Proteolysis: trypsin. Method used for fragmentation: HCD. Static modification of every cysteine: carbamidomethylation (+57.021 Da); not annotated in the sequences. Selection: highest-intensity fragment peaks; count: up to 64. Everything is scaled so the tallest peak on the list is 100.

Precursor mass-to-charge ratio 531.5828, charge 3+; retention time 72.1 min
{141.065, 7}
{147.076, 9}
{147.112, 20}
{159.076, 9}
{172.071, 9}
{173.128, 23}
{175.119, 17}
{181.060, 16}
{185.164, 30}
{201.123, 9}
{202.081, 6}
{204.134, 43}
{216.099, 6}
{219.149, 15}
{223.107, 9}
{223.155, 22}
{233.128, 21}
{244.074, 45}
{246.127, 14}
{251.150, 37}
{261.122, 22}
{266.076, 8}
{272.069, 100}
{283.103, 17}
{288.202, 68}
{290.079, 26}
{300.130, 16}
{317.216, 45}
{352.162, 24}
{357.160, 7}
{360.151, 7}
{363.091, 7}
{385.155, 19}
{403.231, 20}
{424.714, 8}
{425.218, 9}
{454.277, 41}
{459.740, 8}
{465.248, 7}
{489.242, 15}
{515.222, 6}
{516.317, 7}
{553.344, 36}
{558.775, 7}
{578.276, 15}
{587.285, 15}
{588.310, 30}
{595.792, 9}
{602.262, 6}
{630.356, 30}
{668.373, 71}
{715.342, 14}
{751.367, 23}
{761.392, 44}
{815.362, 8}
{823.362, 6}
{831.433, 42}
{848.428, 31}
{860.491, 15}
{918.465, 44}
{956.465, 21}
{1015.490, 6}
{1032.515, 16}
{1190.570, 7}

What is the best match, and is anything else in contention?
ECLGTNSYDVHLGK
Match confidence: almost certain

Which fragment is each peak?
{"272.07": "b2-H2O", "668.37": "y6", "317.22": "y3", "918.47": "y8", "204.13": "y2", "831.43": "y7", "454.28": "y4", "251.15": "int(HL)", "553.34": "y5", "290.08": "b2", "352.16": "int(DVH)", "223.16": "int(HL-CO)", "147.11": "y1", "385.16": "b3-H2O", "1032.52": "y9", "587.29": "y11-NH3++", "159.08": "int(GT)", "595.79": "y11++", "459.74": "y8++", "1190.57": "y11", "141.07": "int(GT-H2O)", "360.15": "int(GTNS)", "202.08": "int(NS)", "1015.49": "y9-NH3", "216.10": "int(TN)", "515.22": "int(YDVH)"}

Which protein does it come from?
dCTP deaminase (AZI87_14460, A0A161QFD6, Bdellovibrio bacteriovorus), residues 25 to 38 (not unique: other genes encoding it, 2).